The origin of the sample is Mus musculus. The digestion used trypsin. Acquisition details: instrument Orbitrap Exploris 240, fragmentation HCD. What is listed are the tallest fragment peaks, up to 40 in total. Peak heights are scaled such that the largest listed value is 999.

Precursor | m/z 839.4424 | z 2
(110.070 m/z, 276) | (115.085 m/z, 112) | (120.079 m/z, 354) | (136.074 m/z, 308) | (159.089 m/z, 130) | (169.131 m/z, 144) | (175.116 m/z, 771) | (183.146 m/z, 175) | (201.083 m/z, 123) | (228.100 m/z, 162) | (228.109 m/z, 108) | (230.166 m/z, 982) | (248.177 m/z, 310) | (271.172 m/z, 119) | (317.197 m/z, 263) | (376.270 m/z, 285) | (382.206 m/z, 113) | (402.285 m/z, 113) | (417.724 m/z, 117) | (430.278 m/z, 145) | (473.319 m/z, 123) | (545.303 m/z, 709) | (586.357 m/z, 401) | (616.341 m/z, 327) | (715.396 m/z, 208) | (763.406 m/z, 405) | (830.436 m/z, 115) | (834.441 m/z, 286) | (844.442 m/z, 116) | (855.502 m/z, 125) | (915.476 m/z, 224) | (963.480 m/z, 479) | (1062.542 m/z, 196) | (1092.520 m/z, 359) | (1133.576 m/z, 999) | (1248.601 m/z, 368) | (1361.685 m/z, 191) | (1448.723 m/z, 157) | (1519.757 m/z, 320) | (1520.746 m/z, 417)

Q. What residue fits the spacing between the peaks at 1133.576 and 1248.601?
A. With a residue mass of 115.027, aspartate (D) matches the gap of 115.025.

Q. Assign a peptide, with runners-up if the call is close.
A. [+229.1629]-SLDAFAEEVGAALR - 0.99

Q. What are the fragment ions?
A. 175.12 y1 +R, 586.36 y6, 715.40 y7 +E, 844.44 y8 +E, 915.48 y9 +A, 1062.54 y10 +F, 1133.58 y11 +A, 1248.60 y12 +D, 1361.69 y13 +L, 317.20 b1 +[+229.1629]-S, 430.28 b2 +L, 545.30 b3 +D, 616.34 b4 +A, 763.41 b5 +F, 834.44 b6 +A, 963.48 b7 +E, 1092.52 b8 +E, 271.17 y2-NH3, 402.29 a2, 830.44 parent-H2O(2+), 201.08 int. AE, 120.08 immonium F, 230.17 intact tag

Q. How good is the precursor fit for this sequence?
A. Error -13.9 ppm vs. calculated m/z 839.4541.

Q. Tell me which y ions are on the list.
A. y1, y6, y7, y8, y9, y10, y11, y12 and y13.

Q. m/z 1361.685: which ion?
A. It is y13 at m/z 1361.685: the last 13 residues (LDAFAEEVGAALR), charge 1+.

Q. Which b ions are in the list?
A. b1, b2, b3, b4, b5, b6, b7 and b8.